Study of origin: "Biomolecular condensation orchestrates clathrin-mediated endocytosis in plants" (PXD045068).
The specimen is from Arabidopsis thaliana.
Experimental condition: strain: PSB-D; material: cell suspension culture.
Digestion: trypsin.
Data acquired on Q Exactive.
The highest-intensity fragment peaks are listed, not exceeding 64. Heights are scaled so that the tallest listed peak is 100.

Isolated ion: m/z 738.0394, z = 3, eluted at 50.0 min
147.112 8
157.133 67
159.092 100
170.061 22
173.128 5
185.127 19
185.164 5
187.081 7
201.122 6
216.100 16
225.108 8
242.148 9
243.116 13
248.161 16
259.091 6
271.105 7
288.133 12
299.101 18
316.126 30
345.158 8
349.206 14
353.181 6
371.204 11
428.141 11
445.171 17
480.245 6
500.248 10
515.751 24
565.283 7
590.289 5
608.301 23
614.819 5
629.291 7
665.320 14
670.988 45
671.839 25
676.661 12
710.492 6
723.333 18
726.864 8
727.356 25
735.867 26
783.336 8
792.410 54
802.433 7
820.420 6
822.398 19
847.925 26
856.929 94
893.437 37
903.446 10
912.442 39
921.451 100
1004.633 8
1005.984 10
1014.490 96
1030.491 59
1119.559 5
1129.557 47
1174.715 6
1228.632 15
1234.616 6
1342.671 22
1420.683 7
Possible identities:
  AIWEELQNVVHAVDQMTTK: 0.99
Modifications: none | Precursor mass error: -1.4 ppm | Matched intensity: 81% | Bonds covered: 17 of 18 | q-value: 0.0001 | Species: Arabidopsis thaliana | Measured neutral mass: 2211.096 Da
Annotated peaks:
- 147.112: y1
- 248.161: y2
- 349.206: y3
- 480.245: y4
- 608.301: y5
- 723.333: y6
- 822.398: y7
- 893.437: y8
- 1030.491: y9
- 515.751: y9(2+)
- 1129.557: y10
- 565.283: y10(2+)
- 1228.632: y11
- 614.819: y11(2+)
- 1342.671: y12
- 671.839: y12(2+)
- 735.867: y13(2+)
- 792.410: y14(2+)
- 856.929: y15(2+)
- 921.451: y16(2+)
- 1014.490: y17(2+)
- 676.661: y17(3+)
- 185.127: b2
- 371.204: b3
- 500.248: b4
- 629.291: b5
- 590.289: y5-18
- 726.864: y13-18(2+)
- 727.356: y13-17(2+)
- 847.925: y15-18(2+)
- 912.442: y16-18(2+)
- 1005.984: y17-17(2+)
- 157.133: a2
- 242.148: internal-LQ
- 259.091: internal-EE
- 288.133: internal-WE-28
- 316.126: internal-WE
- 445.171: internal-WEE
- 159.092: W immonium